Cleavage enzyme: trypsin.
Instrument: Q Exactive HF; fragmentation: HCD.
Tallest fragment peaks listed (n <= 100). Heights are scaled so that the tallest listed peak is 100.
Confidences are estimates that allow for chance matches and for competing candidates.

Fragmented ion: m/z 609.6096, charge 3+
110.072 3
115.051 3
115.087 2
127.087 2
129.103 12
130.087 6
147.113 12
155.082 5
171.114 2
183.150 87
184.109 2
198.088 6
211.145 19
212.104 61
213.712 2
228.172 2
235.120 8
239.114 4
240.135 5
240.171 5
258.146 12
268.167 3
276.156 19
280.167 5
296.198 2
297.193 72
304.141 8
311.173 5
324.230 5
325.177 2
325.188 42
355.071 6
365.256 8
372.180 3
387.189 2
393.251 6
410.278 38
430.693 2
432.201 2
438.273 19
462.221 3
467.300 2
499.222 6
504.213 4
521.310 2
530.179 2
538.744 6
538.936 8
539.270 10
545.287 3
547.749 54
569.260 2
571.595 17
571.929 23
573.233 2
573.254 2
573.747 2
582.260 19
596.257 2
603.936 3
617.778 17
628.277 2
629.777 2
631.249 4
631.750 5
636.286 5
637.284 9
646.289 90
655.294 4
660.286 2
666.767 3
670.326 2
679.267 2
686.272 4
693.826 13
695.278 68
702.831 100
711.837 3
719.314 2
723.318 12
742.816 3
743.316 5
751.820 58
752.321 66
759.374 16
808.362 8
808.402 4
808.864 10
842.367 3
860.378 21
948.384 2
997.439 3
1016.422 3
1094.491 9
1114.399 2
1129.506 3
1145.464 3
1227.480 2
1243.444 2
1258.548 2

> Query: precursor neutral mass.
1825.807 Da, where the mass equals 3 times (m/z − 1.00728).

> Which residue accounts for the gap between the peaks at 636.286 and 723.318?
The step is 87.032; serine (S) has residue mass 87.032 and matches it.

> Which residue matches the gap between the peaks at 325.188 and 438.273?
The spacing of 113.085 matches leucine or isoleucine (L/I), whose residue mass is 113.084.

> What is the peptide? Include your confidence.
GGPILGAS(+79.97)PHHSSSGEEK
How sure: secure, 99%

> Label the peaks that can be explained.
  702.83 y14-H3PO4^2
  646.29 y13-H3PO4^2
  183.15 internal PI-CO
  297.19 a4
  695.28 y13^2
  752.32 y14^2 M+1
  212.10 b3
  751.82 y14^2
  547.75 y10^2
  325.19 b4
  410.28 a5
  571.93 y16^3 M+1
  860.38 y8
  211.15 internal PI
  582.26 y11-H3PO4^2
  276.16 y2
  438.27 b5
  617.78 y12-H3PO4^2
  571.60 y16^3
  759.37 y15-H3PO4^2
  129.10 y1-H2O
  258.15 y2-H2O
  723.32 y7
  147.11 y1
  808.86 y15^2 M+1
  1094.49 y10
  235.12 internal PH
  808.36 y15^2
  499.22 y9^2
  130.09 y1-NH3
  538.74 y10-H2O^2
  631.75 y11^2 M+1
  636.29 y6
  155.08 internal GP
  324.23 internal PIL
  743.32 y14-H2O^2 M+1
  686.27 y13-H2O^2
  631.25 y11^2
  997.44 y9
  742.82 y14-H2O^2
  603.94 prec-NH3^3
  666.77 y12^2
  268.17 internal GPI
  842.37 y8-H2O
  115.05 b2
  372.18 internal PHH
  462.22 y4
  110.07 imm(H)
  184.11 a3
  430.69 y8^2
  127.09 internal GP-CO
  387.19 y3-H2O
  171.11 internal LG